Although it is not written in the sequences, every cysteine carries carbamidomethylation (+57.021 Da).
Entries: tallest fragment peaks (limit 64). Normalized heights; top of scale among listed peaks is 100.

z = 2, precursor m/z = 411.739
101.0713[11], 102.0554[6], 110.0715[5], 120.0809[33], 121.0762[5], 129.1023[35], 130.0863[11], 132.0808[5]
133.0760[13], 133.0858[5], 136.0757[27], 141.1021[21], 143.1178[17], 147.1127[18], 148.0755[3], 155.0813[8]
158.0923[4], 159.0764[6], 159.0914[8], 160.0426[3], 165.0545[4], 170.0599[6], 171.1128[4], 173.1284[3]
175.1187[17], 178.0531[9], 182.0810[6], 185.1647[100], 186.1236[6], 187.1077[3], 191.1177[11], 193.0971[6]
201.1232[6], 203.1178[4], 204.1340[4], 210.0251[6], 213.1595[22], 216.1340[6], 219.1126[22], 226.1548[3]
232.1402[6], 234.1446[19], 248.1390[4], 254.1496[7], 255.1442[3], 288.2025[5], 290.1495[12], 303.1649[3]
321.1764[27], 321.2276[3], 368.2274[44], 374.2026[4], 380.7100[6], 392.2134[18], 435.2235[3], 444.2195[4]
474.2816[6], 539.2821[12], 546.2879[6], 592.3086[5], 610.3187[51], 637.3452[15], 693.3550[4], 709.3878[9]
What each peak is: 147.11 (y1 +K) | 234.14 (y2 +S) | 321.18 (y3 +S) | 392.21 (y4 +A) | 539.28 (y5 +F) | 610.32 (y6 +A) | 709.39 (y7 +V) | 213.16 (b2 +LV) | 129.10 (y1-H2O) | 130.09 (y1-NH3) | 216.13 (y2-H2O) | 303.16 (y3-H2O) | 374.20 (y4-H2O) | 592.31 (y6-H2O) | 185.16 (a2) | 143.12 (VA-CO internal) | 159.08 (AS internal) | 171.11 (VA internal) | 191.12 (AF-CO internal) | 219.11 (AF internal) | 290.15 (AFA internal) | 120.08 (imm(F))
Match: LVAFASSK (99%)
Calculated mass: 821.4647 Da
Intensity explained: 58%
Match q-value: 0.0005

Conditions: Species sampled: Macrostomum lignano. Sample details: strain: DV1; material: adhesive footprints. The protease here was trypsin. The measurements used Q Exactive as the mass spectrometer and HCD for fragmentation.